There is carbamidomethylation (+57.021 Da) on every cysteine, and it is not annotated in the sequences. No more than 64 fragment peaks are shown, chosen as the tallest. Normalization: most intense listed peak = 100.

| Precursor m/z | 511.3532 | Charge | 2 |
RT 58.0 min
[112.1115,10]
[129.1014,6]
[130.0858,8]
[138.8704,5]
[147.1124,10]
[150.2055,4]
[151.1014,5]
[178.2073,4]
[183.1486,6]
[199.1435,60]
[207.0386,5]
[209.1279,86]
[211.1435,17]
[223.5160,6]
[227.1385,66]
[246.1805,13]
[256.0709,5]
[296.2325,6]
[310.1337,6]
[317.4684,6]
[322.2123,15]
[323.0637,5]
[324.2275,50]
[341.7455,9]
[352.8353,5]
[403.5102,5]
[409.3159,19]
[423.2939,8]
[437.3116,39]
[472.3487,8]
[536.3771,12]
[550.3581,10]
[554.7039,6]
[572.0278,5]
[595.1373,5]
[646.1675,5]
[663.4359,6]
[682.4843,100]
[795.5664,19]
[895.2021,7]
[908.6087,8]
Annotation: y1 +K (147.1124), y2 +V (246.1805), y4 +LI (472.3487), y6 +PL (682.4843), y6²⁺ (341.7455), y7 +I (795.5664), b2 +[Delta:H(2)C(2)]-IS (227.1385), b5 +IPL (550.3581), b6 +L (663.4359), y1-H2O (129.1014), y1-NH3 (130.0858), b2-H2O (209.1279), b3-H2O (322.2123), a1 (112.1115), a2 (199.1435), int(IP-CO) (183.1486), int(IP) (211.1435), int(IPL) (324.2275), int(IPLL) (437.3116), int(PLLIV) (536.3771)
Candidate sequences:
1. [Delta:H(2)C(2)]-ISIPLLIVK: fair

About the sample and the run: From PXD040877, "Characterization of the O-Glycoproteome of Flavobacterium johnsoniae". The sample analysed here came from Flavobacterium johnsoniae UW101. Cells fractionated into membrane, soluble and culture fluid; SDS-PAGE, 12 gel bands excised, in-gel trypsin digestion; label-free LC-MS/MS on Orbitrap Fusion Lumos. Recorded for this sample: strain: UW101; extract: SDS-PAGE gel bands, trypsin digest. Proteins were proteolysed with trypsin. Measured on Orbitrap Fusion Lumos.